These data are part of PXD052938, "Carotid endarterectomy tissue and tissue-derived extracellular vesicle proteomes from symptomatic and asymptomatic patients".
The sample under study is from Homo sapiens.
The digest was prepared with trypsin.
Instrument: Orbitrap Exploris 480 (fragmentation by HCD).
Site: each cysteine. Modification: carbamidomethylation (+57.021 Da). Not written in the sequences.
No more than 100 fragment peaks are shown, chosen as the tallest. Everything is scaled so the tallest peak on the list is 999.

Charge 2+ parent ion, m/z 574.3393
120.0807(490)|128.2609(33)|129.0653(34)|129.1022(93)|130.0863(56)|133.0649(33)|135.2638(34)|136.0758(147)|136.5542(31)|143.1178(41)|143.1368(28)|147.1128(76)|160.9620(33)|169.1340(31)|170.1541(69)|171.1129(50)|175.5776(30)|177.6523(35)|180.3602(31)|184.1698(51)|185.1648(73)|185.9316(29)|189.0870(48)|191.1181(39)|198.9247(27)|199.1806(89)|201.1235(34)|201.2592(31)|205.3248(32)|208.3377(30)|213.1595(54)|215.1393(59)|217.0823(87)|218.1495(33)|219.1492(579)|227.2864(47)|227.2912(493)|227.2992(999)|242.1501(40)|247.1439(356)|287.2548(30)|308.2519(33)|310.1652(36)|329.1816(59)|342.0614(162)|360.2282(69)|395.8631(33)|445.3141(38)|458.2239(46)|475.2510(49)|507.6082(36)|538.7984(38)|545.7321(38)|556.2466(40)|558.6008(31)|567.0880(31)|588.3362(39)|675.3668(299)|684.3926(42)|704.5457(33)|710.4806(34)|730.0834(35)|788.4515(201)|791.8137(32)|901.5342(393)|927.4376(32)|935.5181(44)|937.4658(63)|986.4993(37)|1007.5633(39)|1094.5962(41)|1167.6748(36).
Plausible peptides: {"FVLISLQEAK": "very high, 99%"}
Mods: none | Formula: C54H90N12O15 | Precursor error: -0.7 ppm | Cleavages seen: 7 of 9 | From protein: Complement C3 (C3, P01024) | Location: 1146-1155 | Measured neutral mass: 1146.664 Da
Peak assignments: 120.0807 (Imm-F); 129.1022 (y1-H2O); 130.0863 (y1-NH3); 147.1128 (y1); 185.1648 (VL-CO internal); 201.1235 (y2-NH3); 213.1595 (VL internal); 218.1495 (y2); 219.1492 (a2); 242.1501 (LQ internal); 247.1439 (b2); 329.1816 (y3-H2O); 360.2282 (b3); 458.2239 (y4-NH3); 475.2510 (y4); 588.3362 (y5); 675.3668 (y6); 788.4515 (y7); 901.5342 (y8)